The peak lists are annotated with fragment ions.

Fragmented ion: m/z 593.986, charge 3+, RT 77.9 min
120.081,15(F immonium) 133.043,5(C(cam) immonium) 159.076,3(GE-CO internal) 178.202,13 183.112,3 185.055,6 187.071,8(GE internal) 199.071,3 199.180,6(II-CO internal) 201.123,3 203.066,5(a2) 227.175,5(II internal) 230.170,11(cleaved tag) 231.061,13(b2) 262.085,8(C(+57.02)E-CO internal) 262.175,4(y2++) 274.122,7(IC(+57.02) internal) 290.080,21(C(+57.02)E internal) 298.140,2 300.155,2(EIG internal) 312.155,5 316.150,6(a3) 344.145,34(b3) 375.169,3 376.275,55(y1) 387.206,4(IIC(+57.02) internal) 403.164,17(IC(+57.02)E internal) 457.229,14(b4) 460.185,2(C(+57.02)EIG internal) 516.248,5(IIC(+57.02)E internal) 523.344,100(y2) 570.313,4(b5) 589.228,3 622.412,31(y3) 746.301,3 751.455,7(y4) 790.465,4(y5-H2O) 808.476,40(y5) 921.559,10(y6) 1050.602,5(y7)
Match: DDIIIC(+57.02)EIGEVFK(+229.16) - 99%
Elemental formula: C77[13C]4H131N16[15N]O25S
Bond coverage: 11 of 12
Measured neutral mass: 1778.936 Da

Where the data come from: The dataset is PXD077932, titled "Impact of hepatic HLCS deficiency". Sample: Mus musculus. Conditions of this sample: run type: fraction series; material: liver; genotype: Hlcs floxed; time: 24 h fasted; tmt mix: eGFP-injected control and iCre-injected Hlcs liver knockout; fraction: 18. For digestion, trypsin was used. Fragmentation by HCD; spectra measured on Orbitrap Fusion Lumos.